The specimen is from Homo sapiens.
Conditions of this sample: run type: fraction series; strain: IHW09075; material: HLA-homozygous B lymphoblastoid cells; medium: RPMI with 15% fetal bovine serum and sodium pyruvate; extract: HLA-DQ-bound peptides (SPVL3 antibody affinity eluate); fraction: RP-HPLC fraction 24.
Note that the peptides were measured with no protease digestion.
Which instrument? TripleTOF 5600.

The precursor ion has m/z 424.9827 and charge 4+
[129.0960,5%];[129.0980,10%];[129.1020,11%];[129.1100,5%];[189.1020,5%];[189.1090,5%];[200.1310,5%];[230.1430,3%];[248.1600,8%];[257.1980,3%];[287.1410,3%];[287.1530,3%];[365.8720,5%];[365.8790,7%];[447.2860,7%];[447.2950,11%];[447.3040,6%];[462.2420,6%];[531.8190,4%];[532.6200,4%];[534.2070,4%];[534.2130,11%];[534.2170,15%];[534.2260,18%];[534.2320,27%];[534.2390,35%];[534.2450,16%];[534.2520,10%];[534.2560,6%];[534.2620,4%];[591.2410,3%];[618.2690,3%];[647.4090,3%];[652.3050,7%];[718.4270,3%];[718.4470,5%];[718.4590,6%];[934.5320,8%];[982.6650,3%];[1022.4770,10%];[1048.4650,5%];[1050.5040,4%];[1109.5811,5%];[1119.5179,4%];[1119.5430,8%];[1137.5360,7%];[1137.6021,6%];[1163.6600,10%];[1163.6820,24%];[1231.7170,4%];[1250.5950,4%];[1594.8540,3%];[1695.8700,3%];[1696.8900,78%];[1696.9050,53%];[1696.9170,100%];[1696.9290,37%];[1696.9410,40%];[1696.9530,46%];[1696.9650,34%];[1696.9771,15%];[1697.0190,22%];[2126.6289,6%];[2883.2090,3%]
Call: FRDDTKCLASIAKKT, probability 99%
Molecular formula: C73H125N21O23S; Monoisotopic mass: 1695.8978 Da; Observed mass: 1695.902 Da
Fragment ions:
[129.0960,5%] ?;[129.0980,10%] ?;[129.1020,11%] ?;[129.1100,5%] imm(R);[189.1020,5%] ?;[189.1090,5%] ?;[200.1310,5%] ?;[230.1430,3%] ?;[248.1600,8%] y2;[257.1980,3%] ?;[287.1410,3%] ?;[287.1530,3%] b2-17;[365.8720,5%] ?;[365.8790,7%] ?;[447.2860,7%] ?;[447.2950,11%] y4;[447.3040,6%] ?;[462.2420,6%] ?;[531.8190,4%] y10^2+;[532.6200,4%] ?;[534.2070,4%] ?;[534.2130,11%] ?;[534.2170,15%] ?;[534.2260,18%] ?;[534.2320,27%] b4;[534.2390,35%] ?;[534.2450,16%] ?;[534.2520,10%] ?;[534.2560,6%] ?;[534.2620,4%] ?;[591.2410,3%] ?;[618.2690,3%] ?;[647.4090,3%] y6;[652.3050,7%] ?;[718.4270,3%] ?;[718.4470,5%] y7;[718.4590,6%] ?;[934.5320,8%] y9;[982.6650,3%] ?;[1022.4770,10%] ?;[1048.4650,5%] ?;[1050.5040,4%] b9;[1109.5811,5%] ?;[1119.5179,4%] b10-18;[1119.5430,8%] ?;[1137.5360,7%] b10;[1137.6021,6%] ?;[1163.6600,10%] ?;[1163.6820,24%] y11;[1231.7170,4%] ?;[1250.5950,4%] ?;[1594.8540,3%] ?;[1695.8700,3%] ?;[1696.8900,78%] ?;[1696.9050,53%] precursor;[1696.9170,100%] ?;[1696.9290,37%] ?;[1696.9410,40%] ?;[1696.9530,46%] ?;[1696.9650,34%] ?;[1696.9771,15%] ?;[1697.0190,22%] ?;[2126.6289,6%] ?;[2883.2090,3%] ?